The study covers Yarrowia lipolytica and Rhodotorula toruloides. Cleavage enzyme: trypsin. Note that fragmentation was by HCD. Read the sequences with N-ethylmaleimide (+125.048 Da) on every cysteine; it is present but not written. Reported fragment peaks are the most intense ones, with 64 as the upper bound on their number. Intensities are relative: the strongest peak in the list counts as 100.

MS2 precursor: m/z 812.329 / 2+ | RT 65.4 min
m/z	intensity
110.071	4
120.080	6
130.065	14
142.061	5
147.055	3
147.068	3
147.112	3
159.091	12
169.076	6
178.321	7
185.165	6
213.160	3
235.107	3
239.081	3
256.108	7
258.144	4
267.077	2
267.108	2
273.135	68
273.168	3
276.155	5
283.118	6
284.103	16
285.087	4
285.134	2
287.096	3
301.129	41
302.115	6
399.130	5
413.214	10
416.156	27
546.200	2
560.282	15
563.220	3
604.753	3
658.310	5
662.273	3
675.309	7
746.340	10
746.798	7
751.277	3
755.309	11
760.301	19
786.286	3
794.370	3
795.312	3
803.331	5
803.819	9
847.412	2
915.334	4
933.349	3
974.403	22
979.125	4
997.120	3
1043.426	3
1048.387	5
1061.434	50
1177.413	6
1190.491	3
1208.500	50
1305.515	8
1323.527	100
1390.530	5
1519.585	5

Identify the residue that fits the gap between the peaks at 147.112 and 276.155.
The match is glutamate (E): gap 129.043, residue mass 129.043.

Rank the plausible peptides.
NWDFSCADFHEK 0.99

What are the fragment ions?
- 110.071: Imm-H
- 120.080: Imm-F
- 147.112: y1
- 159.091: Imm-W
- 235.107: internal FS
- 258.144: y2-H2O
- 267.108: internal HE
- 273.135: a2
- 276.155: y2
- 283.118: b2-H2O
- 284.103: b2-NH3
- 285.134: internal FH
- 301.129: b2
- 302.115: internal WD
- 399.130: b3-NH3
- 413.214: y3
- 416.156: b3
- 546.200: b4-NH3
- 560.282: y4
- 563.220: b4
- 604.753: y9++
- 662.273: y10++
- 675.309: y5
- 746.340: y6
- 746.798: y11-NH3++
- 755.309: y11++
- 803.331: parent-H2O++
- 803.819: parent-NH3++
- 974.403: y7
- 1043.426: y8-H2O
- 1061.434: y8
- 1190.491: y9-H2O
- 1208.500: y9
- 1305.515: y10-H2O
- 1323.527: y10

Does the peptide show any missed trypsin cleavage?
No.

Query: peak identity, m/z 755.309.
m/z 755.309, ion y11++, the last 11 residues (WDFSCADFHEK), charge 2+.